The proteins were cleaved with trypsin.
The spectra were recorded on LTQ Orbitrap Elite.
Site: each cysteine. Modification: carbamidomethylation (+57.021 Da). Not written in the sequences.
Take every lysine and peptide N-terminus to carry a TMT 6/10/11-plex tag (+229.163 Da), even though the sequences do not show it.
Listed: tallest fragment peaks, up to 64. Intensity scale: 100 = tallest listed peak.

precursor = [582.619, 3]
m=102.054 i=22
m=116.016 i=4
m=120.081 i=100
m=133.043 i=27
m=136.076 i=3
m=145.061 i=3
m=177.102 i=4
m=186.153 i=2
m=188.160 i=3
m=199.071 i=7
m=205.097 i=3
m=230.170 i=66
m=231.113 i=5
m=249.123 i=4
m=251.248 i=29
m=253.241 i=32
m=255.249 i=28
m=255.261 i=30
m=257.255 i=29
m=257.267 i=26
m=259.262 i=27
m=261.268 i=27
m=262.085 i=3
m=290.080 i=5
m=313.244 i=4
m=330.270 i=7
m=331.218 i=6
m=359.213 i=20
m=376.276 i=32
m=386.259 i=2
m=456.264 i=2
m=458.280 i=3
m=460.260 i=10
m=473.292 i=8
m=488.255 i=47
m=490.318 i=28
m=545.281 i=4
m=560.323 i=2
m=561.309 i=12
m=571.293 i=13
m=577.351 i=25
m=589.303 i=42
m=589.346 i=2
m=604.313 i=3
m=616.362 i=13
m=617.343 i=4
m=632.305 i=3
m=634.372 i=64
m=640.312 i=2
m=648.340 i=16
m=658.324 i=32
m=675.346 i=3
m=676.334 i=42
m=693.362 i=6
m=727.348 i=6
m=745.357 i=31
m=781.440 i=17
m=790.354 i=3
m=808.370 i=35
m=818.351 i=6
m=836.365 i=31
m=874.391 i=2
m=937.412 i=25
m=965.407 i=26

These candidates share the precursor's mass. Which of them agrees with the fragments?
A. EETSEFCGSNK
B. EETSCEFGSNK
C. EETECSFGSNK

Selected: B, EETSCEFGSNK. Matched b and y ions by option: 8 for A, 11 for B and 9 for C.

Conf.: very strong
Ion assignments: 120.08: F immonium; 230.17: whole tag; 634.37: y4; 488.26: b2; 589.30: b3; 676.33: b4; 808.37: a5; 376.28: y1; 658.32: b4-H2O; 836.37: b5; 490.32: y2; 133.04: C(cam) immonium; 965.41: b6; 577.35: y3; 937.41: a6; 102.05: E immonium; 359.21: b1; 781.44: y5; 648.34: a4; 616.36: y4-H2O; 571.29: b3-H2O; 561.31: a3; 460.26: a2; 473.29: y2-NH3; 331.22: a1; 818.35: b5-H2O; 290.08: internal CE; 617.34: y4-NH3; 177.10: internal FG-CO; 145.06: internal GS; 205.10: internal FG; 262.09: internal CE-CO; 560.32: y3-NH3